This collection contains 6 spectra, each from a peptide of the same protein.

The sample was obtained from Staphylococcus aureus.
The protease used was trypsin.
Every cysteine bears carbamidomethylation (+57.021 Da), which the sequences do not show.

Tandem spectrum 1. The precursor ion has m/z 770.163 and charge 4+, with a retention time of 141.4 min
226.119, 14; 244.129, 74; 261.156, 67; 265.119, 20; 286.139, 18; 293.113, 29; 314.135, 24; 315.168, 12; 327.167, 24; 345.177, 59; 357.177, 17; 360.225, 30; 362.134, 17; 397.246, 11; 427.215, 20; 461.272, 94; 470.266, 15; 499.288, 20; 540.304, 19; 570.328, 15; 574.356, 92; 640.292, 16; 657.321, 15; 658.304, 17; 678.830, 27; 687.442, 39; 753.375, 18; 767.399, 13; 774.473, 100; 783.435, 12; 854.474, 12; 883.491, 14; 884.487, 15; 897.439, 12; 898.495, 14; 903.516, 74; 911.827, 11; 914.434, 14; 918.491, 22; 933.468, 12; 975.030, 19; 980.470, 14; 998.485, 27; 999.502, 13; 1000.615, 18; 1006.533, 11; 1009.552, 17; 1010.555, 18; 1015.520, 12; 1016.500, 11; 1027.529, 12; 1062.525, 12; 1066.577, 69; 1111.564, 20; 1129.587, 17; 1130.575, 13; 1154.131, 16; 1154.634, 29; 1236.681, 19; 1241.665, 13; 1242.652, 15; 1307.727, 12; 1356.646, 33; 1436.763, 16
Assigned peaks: 261.156 y2+, 360.225 y3+, 461.272 y4+, 574.356 y5+, 687.442 y6+, 774.473 y7+, 903.516 y8+, 1066.577 y9+, 1236.681 y11+, 1307.727 y12+, 1436.763 y13+, 918.491 y17++, 975.030 y18++, 1154.131 y22++, 911.827 y26+++, 244.129 b3+, 345.177 b4+, 658.304 b7+, 1242.652 b13+, 1006.533 b21++, 226.119 b3-H2O+, 327.167 b4-H2O+, 640.292 b7-H2O+, 753.375 b8-H2O+, 897.439 b10-H2O+, 998.485 b11-H2O+, 1111.564 b12-H2O+, 265.119 internal YE-CO, 286.139 internal TPS, 293.113 internal YE, 314.135 internal PSE, 315.168 internal TVN, 357.177 internal ATPS, 1154.634 y22++ M+1
Proposed peptide: TAATPSEIGSTLIEAAKEAGIYESLLTVNK
Est. probability: 99%

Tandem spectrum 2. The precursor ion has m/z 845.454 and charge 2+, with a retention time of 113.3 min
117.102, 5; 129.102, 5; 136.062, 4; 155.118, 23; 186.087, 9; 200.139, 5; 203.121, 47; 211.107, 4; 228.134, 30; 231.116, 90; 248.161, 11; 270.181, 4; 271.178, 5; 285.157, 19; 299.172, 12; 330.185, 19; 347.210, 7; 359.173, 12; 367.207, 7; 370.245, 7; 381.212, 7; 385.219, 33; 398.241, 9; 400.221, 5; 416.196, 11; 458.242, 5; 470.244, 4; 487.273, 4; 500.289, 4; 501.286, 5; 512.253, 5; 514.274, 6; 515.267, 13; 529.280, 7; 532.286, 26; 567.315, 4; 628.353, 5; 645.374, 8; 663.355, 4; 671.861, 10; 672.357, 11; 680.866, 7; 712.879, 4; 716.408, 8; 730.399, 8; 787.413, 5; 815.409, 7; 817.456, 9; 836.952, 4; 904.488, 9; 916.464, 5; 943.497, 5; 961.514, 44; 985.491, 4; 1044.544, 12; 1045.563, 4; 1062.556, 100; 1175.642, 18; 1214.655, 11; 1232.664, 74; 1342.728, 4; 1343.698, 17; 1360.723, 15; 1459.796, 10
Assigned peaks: 248.161 y2+, 385.219 y3+, 532.286 y4+, 645.374 y5+, 716.408 y6+, 817.456 y7+, 904.488 y8+, 961.514 y9+, 1062.556 y10+, 1175.642 y11+, 1232.664 y12+, 1360.723 y13+, 680.866 y13++, 1459.796 y14+, 730.399 y14++, 231.116 b2+, 330.185 b3+, 458.242 b4+, 515.267 b5+, 628.353 b6+, 129.102 y1-H2O+, 367.207 y3-H2O+, 514.274 y4-H2O+, 943.497 y9-H2O+, 1044.544 y10-H2O+, 1214.655 y12-H2O+, 1343.698 y13-NH3+, 671.861 y13-H2O++, 672.357 y13-NH3++, 787.413 y15-NH3++, 712.879 b14-H2O++, 203.121 a2+, 487.273 a5+, 186.087 internal QG, 200.139 internal VQ-CO, 228.134 internal VQ, 285.157 internal VQG, 299.172 internal QGI, 359.173 internal MVQ, 398.241 internal VQGI, 400.221 internal QGIT, 416.196 internal MVQG
Proposed peptide: VMVQGITGSTALFHTK
Est. probability: 99%

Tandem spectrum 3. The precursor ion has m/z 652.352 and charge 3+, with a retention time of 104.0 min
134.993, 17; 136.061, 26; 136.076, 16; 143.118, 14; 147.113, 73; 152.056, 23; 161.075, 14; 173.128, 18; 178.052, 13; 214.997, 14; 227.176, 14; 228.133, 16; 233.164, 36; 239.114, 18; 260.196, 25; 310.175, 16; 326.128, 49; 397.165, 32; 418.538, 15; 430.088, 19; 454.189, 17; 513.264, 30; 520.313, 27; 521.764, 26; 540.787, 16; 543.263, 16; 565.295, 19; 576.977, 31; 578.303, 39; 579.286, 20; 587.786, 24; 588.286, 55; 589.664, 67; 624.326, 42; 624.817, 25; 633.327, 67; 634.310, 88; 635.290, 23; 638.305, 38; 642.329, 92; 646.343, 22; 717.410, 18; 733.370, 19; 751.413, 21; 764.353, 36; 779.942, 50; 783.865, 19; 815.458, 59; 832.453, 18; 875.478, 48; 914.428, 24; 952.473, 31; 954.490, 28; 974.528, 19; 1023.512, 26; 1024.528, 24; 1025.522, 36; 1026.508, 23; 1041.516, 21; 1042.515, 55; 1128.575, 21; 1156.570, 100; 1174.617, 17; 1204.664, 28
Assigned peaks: 147.113 y1+, 260.196 y2+, 717.410 y6+, 875.478 y8+, 1204.664 y12+, 779.942 y16++, 815.458 y17++, 589.664 y18+++, 326.128 b3+, 397.165 b4+, 454.189 b5+, 638.305 b7+, 952.473 b11+, 540.787 b12++, 733.370 b8-H2O+, 161.075 a2+, 646.343 p-H2O+++
Proposed peptide: MGHAGAIISGGKGTAEEKIK
Est. probability: 99%

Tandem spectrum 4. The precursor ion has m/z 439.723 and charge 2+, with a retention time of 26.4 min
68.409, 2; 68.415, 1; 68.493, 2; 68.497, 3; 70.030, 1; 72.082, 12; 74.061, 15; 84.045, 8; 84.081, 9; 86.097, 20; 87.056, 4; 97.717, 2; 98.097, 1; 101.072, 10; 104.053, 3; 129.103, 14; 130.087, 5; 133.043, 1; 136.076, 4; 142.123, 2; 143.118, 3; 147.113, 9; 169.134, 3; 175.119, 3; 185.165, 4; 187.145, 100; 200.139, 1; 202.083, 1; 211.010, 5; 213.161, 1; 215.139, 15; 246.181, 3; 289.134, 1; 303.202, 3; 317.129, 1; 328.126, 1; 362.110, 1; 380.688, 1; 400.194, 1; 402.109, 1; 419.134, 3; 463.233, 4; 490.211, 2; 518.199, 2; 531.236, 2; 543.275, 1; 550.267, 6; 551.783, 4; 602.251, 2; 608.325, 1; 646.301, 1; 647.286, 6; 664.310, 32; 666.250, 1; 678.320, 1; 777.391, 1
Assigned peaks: 147.113 y1+, 246.181 y2+, 303.202 y3+, 463.233 y4+, 550.267 y5+, 664.310 y6+, 777.391 y7+, 215.139 b2+, 129.103 y1-H2O+, 130.087 y1-NH3+, 646.301 y6-H2O+, 647.286 y6-NH3+, 380.688 y7-NH3++, 74.061 a1+, 187.145 a2+, 202.083 internal NS, 317.129 internal CGV, 419.134 internal NSCG, 72.082 imm(V), 84.081 imm(K-NH3), 86.097 imm(L/I), 87.056 imm(N), 133.043 imm(C(cam))
Proposed peptide: TLNSCGVK
Est. probability: 99%

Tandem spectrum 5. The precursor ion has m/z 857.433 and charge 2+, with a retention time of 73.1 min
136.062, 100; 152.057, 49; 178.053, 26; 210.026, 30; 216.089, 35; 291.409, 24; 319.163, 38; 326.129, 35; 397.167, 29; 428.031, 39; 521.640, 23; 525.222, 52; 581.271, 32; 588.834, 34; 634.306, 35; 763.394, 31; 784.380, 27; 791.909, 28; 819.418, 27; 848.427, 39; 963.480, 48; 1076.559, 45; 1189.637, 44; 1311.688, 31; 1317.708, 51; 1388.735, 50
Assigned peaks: 634.306 y6+, 819.418 y8+, 963.480 y10+, 1076.559 y11+, 1189.637 y12+, 1317.708 y14+, 1388.735 y15+, 763.394 y16++, 791.909 y17++, 326.129 b3+, 397.167 b4+, 525.222 b6+, 784.380 b17++, 848.427 p-H2O++
Proposed peptide: MGHAGAIISGGKGTAEEK
Est. probability: 99%

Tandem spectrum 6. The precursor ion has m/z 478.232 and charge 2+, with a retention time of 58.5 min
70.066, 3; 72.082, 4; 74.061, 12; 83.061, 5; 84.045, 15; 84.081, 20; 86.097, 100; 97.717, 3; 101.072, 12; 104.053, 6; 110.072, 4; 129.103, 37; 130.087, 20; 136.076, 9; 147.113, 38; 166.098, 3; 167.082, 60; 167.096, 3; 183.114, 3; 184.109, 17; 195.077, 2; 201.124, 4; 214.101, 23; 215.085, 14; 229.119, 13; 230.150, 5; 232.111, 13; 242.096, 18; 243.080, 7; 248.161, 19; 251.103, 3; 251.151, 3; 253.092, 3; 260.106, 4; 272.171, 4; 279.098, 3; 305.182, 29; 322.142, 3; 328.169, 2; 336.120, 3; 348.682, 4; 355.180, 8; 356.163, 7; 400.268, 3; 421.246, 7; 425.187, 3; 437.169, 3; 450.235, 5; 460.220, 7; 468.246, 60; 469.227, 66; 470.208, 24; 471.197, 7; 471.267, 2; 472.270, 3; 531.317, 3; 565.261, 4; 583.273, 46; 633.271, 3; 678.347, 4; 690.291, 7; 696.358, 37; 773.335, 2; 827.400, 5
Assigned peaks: 147.113 y1+, 248.161 y2+, 305.182 y3+, 468.246 y4+, 583.273 y5+, 696.358 y6+, 348.682 y6++, 827.400 y7+, 260.106 b2+, 129.103 y1-H2O+, 130.087 y1-NH3+, 230.150 y2-H2O+, 450.235 y4-H2O+, 565.261 y5-H2O+, 678.347 y6-H2O+, 242.096 b2-H2O+, 243.080 b2-NH3+, 355.180 b3-H2O+, 356.163 b3-NH3+, 470.208 b4-H2O+, 471.197 b4-NH3+, 633.271 b5-H2O+, 690.291 b6-H2O+, 101.072 a1+, 232.111 a2+, 469.227 p-H2O++, 201.124 internal LD-CO, 229.119 internal LD, 251.103 internal DY-CO, 279.098 internal DY, 322.142 internal YGT, 336.120 internal DYG, 437.169 internal DYGT, 74.061 imm(T), 84.045 imm(Q-NH3), 84.081 imm(K-NH3), 86.097 imm(L/I), 104.053 imm(M), 136.076 imm(Y)
Proposed peptide: QMLDYGTK
Est. probability: 99%

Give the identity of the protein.
Succinate--CoA ligase [ADP-forming] subunit alpha (sucD, P66866).

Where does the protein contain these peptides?
VMVQGITGSTALFHTK (11-26), QMLDYGTK (27-34), MGHAGAIISGGKGTAEEK (245-262), MGHAGAIISGGKGTAEEKIK (245-264), TLNSCGVK (265-272), TAATPSEIGSTLIEAAKEAGIYESLLTVNK (273-302).

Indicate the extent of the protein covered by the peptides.
82 of 302 residues covered (27%).